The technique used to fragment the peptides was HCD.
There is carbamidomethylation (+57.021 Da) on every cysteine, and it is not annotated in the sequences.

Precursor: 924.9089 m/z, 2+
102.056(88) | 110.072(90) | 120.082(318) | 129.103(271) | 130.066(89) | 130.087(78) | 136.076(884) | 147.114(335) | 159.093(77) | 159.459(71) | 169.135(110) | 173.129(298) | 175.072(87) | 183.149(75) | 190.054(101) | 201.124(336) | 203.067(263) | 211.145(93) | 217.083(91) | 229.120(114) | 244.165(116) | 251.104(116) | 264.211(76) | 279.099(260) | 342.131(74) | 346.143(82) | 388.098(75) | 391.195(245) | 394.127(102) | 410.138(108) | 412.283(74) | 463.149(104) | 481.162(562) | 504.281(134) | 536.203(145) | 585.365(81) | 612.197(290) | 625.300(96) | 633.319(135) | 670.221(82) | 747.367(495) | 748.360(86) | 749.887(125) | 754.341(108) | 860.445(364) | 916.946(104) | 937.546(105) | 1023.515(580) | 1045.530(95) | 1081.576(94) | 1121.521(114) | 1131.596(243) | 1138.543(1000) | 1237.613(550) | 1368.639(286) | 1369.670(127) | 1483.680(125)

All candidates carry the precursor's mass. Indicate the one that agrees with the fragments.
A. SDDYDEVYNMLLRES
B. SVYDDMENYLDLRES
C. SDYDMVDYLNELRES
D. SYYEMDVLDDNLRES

Candidate C. How many b and y ions match? 5 for A, 3 for B, 13 for C and 3 for D.

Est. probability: 0.99
Explained peaks:
y3: 391.195
y4: 504.281
y5: 633.319
y6: 747.367
y7: 860.445
y8: 1023.515
y9: 1138.543
y10: 1237.613
y11: 1368.639
y12: 1483.680
b2: 203.067
b4: 481.162
b5: 612.197
y2-H2O: 217.083
y9-NH3: 1121.521
b4-H2O: 463.149
a2: 175.072
DY-CO internal: 251.104
DY internal: 279.099
DMV internal: 346.143
DYD internal: 394.127
YDM internal: 410.138
Imm-E: 102.056
Imm-Y: 136.076